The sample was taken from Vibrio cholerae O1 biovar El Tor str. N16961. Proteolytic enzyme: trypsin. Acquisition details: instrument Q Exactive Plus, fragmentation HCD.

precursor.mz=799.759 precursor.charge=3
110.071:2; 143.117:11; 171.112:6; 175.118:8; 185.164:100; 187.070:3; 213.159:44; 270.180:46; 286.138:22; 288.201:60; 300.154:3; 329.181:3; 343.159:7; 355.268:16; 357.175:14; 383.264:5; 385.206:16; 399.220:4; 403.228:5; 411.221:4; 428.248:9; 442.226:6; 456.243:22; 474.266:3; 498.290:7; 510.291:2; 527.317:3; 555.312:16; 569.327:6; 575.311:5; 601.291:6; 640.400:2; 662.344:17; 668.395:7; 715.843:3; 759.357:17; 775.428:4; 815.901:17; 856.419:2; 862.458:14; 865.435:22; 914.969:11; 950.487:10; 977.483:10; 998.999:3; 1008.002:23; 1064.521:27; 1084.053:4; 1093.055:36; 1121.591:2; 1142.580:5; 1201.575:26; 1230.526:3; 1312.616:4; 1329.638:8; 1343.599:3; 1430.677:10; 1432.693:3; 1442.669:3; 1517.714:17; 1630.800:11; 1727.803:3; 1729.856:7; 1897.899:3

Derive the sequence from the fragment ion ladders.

Neutral mass 2396.255 Da (precursor m/z 799.759, 3+).

y series (read from the C-terminus; start 19.018, water plus a proton):
y1 175.118: +156.100 = R
y2 288.201: +113.083 = L/I
y3 403.228: +115.027 = D
y4 474.266: +71.038 = A
y5 575.311: +101.045 = T
y6 662.344: +87.033 = S
y7 775.428: +113.084 = L/I
y8 862.458: +87.030 = S
y9 977.483: +115.025 = D
y10 1064.521: +87.038 = S
y11 1201.575: +137.054 = H
y12 1329.638: +128.063 = Q
y13 1430.677: +101.039 = T
y14 1517.714: +87.037 = S
y15 1630.800: +113.086 = L/I
y16 1729.856: +99.056 = V
From: last y ion; to: whole peptide (MH+); difference: 667.41 = a gap (residues unknown)

Take a proton (1.007) as the start and read the b series from the N-terminus:
b2 213.159: +212.152 = a gap that could be L/I + V
b3 270.180: +57.021 = G
b4 383.264: +113.084 = L/I
b5 498.290: +115.026 = D
b6 569.327: +71.037 = A
b7 668.395: +99.068 = V

What the steps support is {212.152}GLDAVVLSTQHSDSLSTADLR; they leave the rest open. Read L as L or I.

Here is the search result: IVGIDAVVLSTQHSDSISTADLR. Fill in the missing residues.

212.152: IV, 212.152 by calculation
Calculated mass 2396.255 Da; observed 2396.255 Da.

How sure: 0.99
Ion assignments:
175.12,y(1)
288.20,y(2)
403.23,y(3)
474.27,y(4)
575.31,y(5)
662.34,y(6)
775.43,y(7)
862.46,y(8)
977.48,y(9)
1064.52,y(10)
1201.58,y(11)
601.29,y(11)^2+
1329.64,y(12)
1430.68,y(13)
715.84,y(13)^2+
1517.71,y(14)
759.36,y(14)^2+
1630.80,y(15)
815.90,y(15)^2+
1729.86,y(16)
865.44,y(16)^2+
914.97,y(17)^2+
950.49,y(18)^2+
1008.00,y(19)^2+
1093.06,y(21)^2+
1142.58,y(22)^2+
213.16,b(2)
270.18,b(3)
383.26,b(4)
498.29,b(5)
569.33,b(6)
668.40,b(7)
1312.62,y(12)-17
999.00,y(19)-18^2+
1084.05,y(21)-18^2+
185.16,a(2)
355.27,a(4)
640.40,a(7)
143.12,int GI-28
171.11,int GI
187.07,int DA
286.14,int GID
300.15,int IDA
357.18,int GIDA
385.21,int VGID
399.22,int IDAV
110.07,H immonium